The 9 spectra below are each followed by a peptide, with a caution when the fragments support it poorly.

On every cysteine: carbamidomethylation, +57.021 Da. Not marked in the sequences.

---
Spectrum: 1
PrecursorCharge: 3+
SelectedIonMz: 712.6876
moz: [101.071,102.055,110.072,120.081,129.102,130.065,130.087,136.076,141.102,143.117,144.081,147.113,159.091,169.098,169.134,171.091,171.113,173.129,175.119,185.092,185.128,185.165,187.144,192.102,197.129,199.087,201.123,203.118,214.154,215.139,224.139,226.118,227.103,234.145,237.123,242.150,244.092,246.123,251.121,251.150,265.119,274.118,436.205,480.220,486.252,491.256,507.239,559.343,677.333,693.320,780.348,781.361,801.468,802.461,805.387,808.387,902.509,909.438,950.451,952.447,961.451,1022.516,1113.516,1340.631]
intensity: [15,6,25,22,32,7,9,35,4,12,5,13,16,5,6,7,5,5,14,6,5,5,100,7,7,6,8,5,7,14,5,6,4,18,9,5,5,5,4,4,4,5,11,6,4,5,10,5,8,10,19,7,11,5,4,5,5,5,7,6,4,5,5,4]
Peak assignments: 102.055 imm. E, 110.072 imm. H, 129.102 y1-H2O, 130.087 y1-NH3, 136.076 imm. Y, 143.117 IG-CO internal, 147.113 y1, 159.091 imm. W, 171.113 IG internal, 173.129 IS-CO internal, 187.144 a2, 197.129 b2-H2O, 201.123 IS internal, 215.139 b2, 234.145 y2, 244.092 GEG internal, 246.123 SW-CO internal, 274.118 SW internal, 436.205 y4, 507.239 y5, 693.320 y6, 780.348 y7, 781.361 y15-NH3^2, 909.438 b10, 950.451 y9, 952.447 y19-NH3^2, 1022.516 b11, 1113.516 y10, 1340.631 y13
Matches:
  TIGEGVHTGGIYGISWASDSK with an M+1 precursor	0.99
Precursor neutral mass: 2135.041 Da (M+1 peak)

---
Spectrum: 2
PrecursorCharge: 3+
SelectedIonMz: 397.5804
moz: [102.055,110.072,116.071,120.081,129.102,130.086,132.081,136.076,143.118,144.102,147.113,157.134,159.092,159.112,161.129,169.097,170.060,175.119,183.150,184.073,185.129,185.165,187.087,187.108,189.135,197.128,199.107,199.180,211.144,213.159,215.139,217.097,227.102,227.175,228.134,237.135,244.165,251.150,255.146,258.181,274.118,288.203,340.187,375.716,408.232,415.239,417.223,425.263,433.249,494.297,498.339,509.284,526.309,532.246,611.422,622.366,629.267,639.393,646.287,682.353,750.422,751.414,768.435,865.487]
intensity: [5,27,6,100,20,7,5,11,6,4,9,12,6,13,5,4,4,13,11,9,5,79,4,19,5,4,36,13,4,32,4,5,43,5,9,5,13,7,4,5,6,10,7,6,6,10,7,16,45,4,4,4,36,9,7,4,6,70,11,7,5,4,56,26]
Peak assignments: 102.055 imm. E, 110.072 imm. H, 183.150 LP-CO internal, 185.165 a2, 189.135 y1, 197.128 LT-H2O internal, 199.107 PE-CO internal, 199.180 IL-CO internal, 211.144 LP internal, 213.159 b2, 215.139 LT internal, 227.102 PE internal, 227.175 IL internal, 237.135 HV internal, 255.146 y4-NH3^2, 288.203 y2, 340.187 LPE internal, 375.716 y6-H2O^2, 408.232 y3-NH3, 425.263 y3, 433.249 y7^2, 509.284 y4-NH3, 526.309 y4, 622.366 y5-NH3, 639.393 y5, 750.422 y6-H2O, 751.414 y6-NH3, 768.435 y6, 865.487 y7
Matches:
  VILPELTHVR(+14.02)	0.80
Precursor neutral mass: 1189.719 Da

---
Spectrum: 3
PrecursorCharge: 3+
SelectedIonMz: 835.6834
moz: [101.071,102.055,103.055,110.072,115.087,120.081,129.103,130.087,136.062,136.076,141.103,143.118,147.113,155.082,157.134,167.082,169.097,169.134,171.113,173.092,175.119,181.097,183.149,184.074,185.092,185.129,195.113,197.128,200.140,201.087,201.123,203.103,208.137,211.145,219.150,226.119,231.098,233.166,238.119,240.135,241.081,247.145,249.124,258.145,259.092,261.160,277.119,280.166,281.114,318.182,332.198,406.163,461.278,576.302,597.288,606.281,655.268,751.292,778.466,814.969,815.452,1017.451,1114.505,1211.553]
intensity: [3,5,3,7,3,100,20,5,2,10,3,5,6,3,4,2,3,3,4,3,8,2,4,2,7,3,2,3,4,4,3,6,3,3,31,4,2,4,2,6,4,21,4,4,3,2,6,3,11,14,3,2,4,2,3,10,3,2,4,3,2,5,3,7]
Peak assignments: 101.071 imm. Q, 102.055 imm. E, 120.081 imm. F, 129.103 y1-H2O, 130.087 y1-NH3, 143.118 VA-CO internal, 147.113 y1, 157.134 AL-CO internal, 171.113 VA internal, 185.129 AL internal, 195.113 PP internal, 219.150 a2, 231.098 EE-CO internal, 233.166 LF-CO internal, 241.081 EE-H2O internal, 247.145 b2, 249.124 FE-CO internal, 258.145 y2-H2O, 259.092 EE internal, 261.160 LF internal, 277.119 FE internal, 318.182 b3, 332.198 ALF internal, 406.163 FEE internal, 461.278 y4, 576.302 y5, 606.281 y11-H3PO4^2, 655.268 y11^2, 1017.451 y9-H3PO4, 1114.505 y10-H3PO4, 1211.553 y11-H3PO4
Matches:
  FVALFEEEDDPPS(+79.97)DQEDGKEK with an M+1 precursor	0.90
Precursor neutral mass: 2504.028 Da (M+1 peak)

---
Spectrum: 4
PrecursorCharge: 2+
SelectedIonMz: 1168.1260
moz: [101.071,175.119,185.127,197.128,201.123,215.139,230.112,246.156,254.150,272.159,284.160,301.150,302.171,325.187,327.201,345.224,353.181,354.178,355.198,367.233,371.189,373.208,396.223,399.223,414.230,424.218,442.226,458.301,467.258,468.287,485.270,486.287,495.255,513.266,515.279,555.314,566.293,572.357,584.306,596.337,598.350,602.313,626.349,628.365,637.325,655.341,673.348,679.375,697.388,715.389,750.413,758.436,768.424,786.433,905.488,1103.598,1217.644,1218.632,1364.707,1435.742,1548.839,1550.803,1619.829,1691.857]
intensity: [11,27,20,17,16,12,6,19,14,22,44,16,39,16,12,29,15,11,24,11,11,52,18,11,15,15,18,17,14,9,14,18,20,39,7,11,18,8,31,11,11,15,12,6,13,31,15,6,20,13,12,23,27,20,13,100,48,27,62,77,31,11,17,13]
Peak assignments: 175.119 y1, 185.127 LA internal, 201.123 SL internal, 230.112 SAA internal, 246.156 y2, 254.150 SLA-H2O internal, 272.159 SLA internal, 284.160 b3-H2O, 301.150 SAAA internal, 302.171 b3, 327.201 NIV internal, 345.224 y3, 355.198 b4-H2O, 373.208 b4, 458.301 y4, 468.287 b5-H2O, 486.287 b5, 555.314 b6-H2O, 572.357 y5, 626.349 b7-H2O, 697.388 b8-H2O, 715.389 b8, 758.436 y6, 768.424 b9-H2O, 786.433 b9, 905.488 y7, 1103.598 y9, 1217.644 y10, 1364.707 y11, 1435.742 y12, 1548.839 y13
Matches:
  TSLAISAAAIAFNPTFWNIVAR with an M+1 precursor	0.99
Precursor neutral mass: 2334.237 Da (M+1 peak)

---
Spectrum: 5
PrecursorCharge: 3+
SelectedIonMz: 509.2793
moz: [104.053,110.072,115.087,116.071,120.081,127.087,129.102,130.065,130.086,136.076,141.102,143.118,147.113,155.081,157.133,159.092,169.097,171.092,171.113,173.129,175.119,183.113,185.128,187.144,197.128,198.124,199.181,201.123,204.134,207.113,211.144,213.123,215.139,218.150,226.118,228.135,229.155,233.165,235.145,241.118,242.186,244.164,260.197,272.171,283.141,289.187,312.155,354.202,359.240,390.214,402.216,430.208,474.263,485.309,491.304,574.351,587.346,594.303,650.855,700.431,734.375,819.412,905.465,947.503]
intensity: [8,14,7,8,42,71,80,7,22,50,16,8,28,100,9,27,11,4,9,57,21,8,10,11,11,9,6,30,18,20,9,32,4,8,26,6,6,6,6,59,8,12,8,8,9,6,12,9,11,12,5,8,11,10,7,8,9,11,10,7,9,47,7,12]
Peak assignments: 120.081 imm. F, 127.087 a2, 129.102 y1-H2O, 130.086 y1-NH3, 147.113 y1, 155.081 b2, 159.092 imm. W, 198.124 a3, 204.134 y2, 226.118 b3, 283.141 PQG internal, 312.155 APE(+14.02) internal, 354.202 PE(+14.02)I internal, 390.214 y3, 430.208 PQGF internal, 474.263 y8^2, 594.303 y5, 650.855 y11^2, 819.412 y7, 947.503 y8
Matches:
  GPAPE(+14.02)IKPQGFWGK	0.85
Precursor neutral mass: 1524.816 Da

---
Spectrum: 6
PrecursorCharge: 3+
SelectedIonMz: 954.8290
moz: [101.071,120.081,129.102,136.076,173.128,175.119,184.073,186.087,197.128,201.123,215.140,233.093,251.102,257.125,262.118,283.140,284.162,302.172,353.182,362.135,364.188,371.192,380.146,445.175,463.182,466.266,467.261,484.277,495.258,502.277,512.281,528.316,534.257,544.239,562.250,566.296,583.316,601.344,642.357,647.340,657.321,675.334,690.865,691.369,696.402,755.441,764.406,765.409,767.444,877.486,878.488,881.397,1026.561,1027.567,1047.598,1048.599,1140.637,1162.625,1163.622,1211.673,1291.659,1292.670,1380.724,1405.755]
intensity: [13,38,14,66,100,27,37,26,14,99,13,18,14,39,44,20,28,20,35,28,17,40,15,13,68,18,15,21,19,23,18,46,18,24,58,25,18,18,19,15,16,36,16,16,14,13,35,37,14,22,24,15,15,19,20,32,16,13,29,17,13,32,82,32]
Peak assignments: 101.071 imm. Q, 136.076 imm. Y, 173.128 a2, 175.119 y1, 201.123 b2, 362.135 YSE-H2O internal, 364.188 b3, 380.146 YSE internal, 463.182 PSYD internal, 562.250 b5-H2O, 675.334 b6-H2O, 690.865 y12^2, 691.369 y12^2 iso1, 1380.724 y12
Matches:
  TVYSELPSYDVIIPAMLQHGIMNLR with an M+2 precursor	0.60
Precursor neutral mass: 2861.465 Da (M+2 peak)

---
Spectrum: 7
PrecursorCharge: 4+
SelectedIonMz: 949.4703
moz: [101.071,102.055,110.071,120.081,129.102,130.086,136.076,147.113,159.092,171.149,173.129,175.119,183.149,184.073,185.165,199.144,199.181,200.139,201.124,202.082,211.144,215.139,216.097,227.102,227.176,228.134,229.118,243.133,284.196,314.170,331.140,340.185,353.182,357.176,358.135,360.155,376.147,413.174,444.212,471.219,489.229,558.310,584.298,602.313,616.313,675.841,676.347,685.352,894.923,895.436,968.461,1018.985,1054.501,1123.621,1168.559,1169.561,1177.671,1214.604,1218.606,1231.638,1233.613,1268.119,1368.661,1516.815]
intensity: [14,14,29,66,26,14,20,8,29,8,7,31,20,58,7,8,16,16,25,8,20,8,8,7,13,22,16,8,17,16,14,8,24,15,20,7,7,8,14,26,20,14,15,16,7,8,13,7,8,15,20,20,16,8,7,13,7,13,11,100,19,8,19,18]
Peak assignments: 102.055 imm. E, 110.071 imm. H, 120.081 imm. F, 136.076 imm. Y, 159.092 imm. W, 171.149 VV-CO internal, 173.129 SL-CO internal, 175.119 y1, 199.144 VV internal, 199.181 LI-CO internal, 201.124 SL internal, 202.082 SN internal, 215.139 IE-CO internal, 216.097 TN internal, 227.176 LI internal, 229.118 DL internal, 243.133 IE internal, 314.170 VVD internal, 358.135 b4-H2O, 376.147 b4, 471.219 b5-H2O, 489.229 b5, 558.310 y4, 584.298 b6-H2O, 602.313 b6, 616.313 y9^2, 676.347 y10-NH3^2, 894.923 y14^2, 968.461 y15^2, 1018.985 y16^2, 1054.501 y17^2, 1168.559 y19^2, 1214.604 y9-NH3, 1231.638 y9, 1368.661 y10
Matches:
  SSNSLIETNNTVVVDLATFADAYHPWNYIFHVR with an M+1 precursor	0.65
  SSNSLIETNN(+0.98)TVVVDLATFADAYHPWNYIFHVR	0.15
  SSNSLIETN(+0.98)NTVVVDLATFADAYHPWNYIFHVR	0.10
A deamidated peptide is hard to tell from a heavier isotope of the unmodified one.
Precursor neutral mass: 3793.852 Da (M+1 peak)

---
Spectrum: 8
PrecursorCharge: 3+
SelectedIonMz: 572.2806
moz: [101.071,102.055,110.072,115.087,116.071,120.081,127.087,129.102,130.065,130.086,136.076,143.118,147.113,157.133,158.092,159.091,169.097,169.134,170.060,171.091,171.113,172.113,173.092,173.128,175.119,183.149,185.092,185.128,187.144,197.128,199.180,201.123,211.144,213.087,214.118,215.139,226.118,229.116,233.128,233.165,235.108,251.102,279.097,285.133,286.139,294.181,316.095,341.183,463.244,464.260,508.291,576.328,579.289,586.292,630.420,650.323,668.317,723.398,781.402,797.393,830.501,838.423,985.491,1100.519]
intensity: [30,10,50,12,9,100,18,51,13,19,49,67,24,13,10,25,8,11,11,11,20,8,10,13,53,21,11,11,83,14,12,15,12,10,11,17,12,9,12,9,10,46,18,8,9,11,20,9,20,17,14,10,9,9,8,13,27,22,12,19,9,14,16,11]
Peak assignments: 120.081 imm. F, 136.076 imm. Y, 158.092 y1-NH3, 175.119 y1, 251.102 a2, 279.097 b2, 341.183 PDK internal, 463.244 y8^2, 464.260 y4, 579.289 y5, 650.323 y6, 797.393 y7
Matches:
  DYLANPDKFADAFAR with an M+1 precursor	0.98
Precursor neutral mass: 1713.820 Da (M+1 peak)

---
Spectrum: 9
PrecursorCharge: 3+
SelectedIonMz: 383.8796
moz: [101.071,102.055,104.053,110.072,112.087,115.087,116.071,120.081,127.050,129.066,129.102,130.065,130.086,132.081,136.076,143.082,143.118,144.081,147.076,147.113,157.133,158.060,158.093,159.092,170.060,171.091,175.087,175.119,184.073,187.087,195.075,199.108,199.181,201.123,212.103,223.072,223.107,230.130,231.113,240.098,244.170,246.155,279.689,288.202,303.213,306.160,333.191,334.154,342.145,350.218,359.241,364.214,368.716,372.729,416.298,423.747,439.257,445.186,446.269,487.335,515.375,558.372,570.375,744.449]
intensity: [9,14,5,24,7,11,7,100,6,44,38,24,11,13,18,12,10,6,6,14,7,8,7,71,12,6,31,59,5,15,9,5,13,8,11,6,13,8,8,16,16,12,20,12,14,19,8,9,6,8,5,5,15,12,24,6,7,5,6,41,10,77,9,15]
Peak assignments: 101.071 imm. Q, 102.055 a1, 112.087 imm. R-NH3, 115.087 AA-CO internal, 120.081 imm. F, 143.082 AA internal, 158.093 y1-NH3, 159.092 imm. W, 175.119 y1, 240.098 b2-H2O, 244.170 y4^2, 279.689 y5^2, 303.213 y2, 306.160 FW-CO internal, 334.154 FW internal, 364.214 y6-NH3^2, 372.729 y6^2, 416.298 y3, 487.335 y4, 558.372 y5, 744.449 y6
Matches:
  EQFWAALKR with an M+1 precursor	0.99
Precursor neutral mass: 1148.617 Da (M+1 peak)

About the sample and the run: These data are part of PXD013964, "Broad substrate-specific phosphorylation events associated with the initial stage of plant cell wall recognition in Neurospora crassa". The sample was obtained from Neurospora crassa. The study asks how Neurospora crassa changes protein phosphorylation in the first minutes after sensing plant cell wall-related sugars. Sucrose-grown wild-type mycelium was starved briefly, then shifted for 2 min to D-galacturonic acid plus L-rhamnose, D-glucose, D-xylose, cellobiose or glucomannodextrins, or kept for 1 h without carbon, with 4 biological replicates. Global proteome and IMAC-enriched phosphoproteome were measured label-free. Cleaved with trypsin. The instrument in this experiment was Q Exactive.